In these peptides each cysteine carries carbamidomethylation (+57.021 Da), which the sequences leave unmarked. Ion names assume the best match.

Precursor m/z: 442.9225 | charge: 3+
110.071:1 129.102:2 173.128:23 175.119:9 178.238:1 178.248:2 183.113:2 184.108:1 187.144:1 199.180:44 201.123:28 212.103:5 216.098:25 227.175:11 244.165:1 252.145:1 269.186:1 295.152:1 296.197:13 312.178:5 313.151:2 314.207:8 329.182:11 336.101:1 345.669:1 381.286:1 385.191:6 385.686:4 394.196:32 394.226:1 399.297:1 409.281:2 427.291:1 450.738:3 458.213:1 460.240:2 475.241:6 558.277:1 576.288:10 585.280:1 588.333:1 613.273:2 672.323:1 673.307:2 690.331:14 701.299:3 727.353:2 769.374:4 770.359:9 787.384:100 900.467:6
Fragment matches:
175.119	y(1)
312.178	y(2)
475.241	y(3)
576.288	y(4)
690.331	y(5)
345.669	y(5)²⁺
787.384	y(6)
394.196	y(6)²⁺
900.467	y(7)
450.738	y(7)²⁺
227.175	b(2)
314.207	b(3)
427.291	b(4)
295.152	y(2)-NH3
458.213	y(3)-NH3
558.277	y(4)-H2O
672.323	y(5)-H2O
673.307	y(5)-NH3
769.374	y(6)-H2O
770.359	y(6)-NH3
385.191	y(6)-H2O²⁺
385.686	y(6)-NH3²⁺
296.197	b(3)-H2O
409.281	b(4)-H2O
199.180	a(2)
399.297	a(4)
173.128	int(LS-CO)
183.113	int(LS-H2O)
184.108	int(PN-CO)
201.123	int(LS)
212.103	int(PN)
216.098	int(NT)
313.151	int(PNT)
613.273	int(PNTYH)
110.071	immonium H
Interpretation: LLSLIPNTYHR, 0.99
Elemental formula: C61H99N17O16
Mass error: +0.1 ppm
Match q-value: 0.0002

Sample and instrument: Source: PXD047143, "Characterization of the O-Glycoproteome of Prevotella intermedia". Taxon: Prevotella intermedia ATCC 25611 = DSM 20706. Experimental condition: strain: ATCC 25611. The proteins underwent trypsin digestion. Which instrument and fragmentation? Orbitrap Fusion Lumos and HCD.